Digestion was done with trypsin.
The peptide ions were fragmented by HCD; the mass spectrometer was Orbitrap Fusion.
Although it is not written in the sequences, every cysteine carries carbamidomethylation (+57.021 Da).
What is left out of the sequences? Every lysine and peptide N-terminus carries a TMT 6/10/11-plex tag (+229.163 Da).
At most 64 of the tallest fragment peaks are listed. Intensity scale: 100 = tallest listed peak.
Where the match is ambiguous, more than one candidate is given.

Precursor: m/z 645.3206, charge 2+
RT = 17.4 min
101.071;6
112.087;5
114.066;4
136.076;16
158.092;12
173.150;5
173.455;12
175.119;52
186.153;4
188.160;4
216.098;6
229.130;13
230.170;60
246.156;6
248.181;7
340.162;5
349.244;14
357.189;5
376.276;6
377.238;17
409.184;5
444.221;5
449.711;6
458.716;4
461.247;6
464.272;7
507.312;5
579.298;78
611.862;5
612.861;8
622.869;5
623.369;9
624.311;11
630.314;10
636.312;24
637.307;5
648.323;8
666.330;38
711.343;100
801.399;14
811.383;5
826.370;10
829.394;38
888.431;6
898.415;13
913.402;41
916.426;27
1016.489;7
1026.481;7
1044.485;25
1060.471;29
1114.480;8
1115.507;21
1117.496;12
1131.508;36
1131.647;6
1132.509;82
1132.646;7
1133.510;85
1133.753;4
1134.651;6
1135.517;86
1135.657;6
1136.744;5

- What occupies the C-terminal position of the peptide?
  R = arginine.

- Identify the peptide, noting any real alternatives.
  FSDSYSQAR
How sure: confident, 99%

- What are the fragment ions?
  m/z 711.343: y6
m/z 579.298: b3
m/z 230.170: cleaved tag
m/z 175.119: y1
m/z 913.402: y8
m/z 829.394: b5
m/z 666.330: b4
m/z 916.426: b6
m/z 1044.485: b7
m/z 636.312: prec-H2O^2
m/z 377.238: b1
m/z 136.076: Y immonium
m/z 349.244: a1
m/z 801.399: a5
m/z 898.415: b6-H2O
m/z 229.130: y2-NH3
m/z 158.092: y1-NH3
m/z 624.311: y5
m/z 826.370: y7
m/z 648.323: b4-H2O
m/z 464.272: b2
m/z 1016.489: a7
m/z 1026.481: b7-H2O
m/z 216.098: internal SQ
m/z 461.247: y4
m/z 246.156: y2
m/z 101.071: Q immonium
m/z 888.431: a6
m/z 112.087: R-NH3 immonium
m/z 811.383: b5-H2O
m/z 357.189: y3-NH3
m/z 444.221: y4-NH3

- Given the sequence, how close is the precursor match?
  Error +1.2 ppm vs. calculated m/z 645.3198.

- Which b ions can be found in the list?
  b1, b2, b3, b4, b5, b6 and b7.

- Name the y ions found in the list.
  y1, y2, y4, y5, y6, y7 and y8.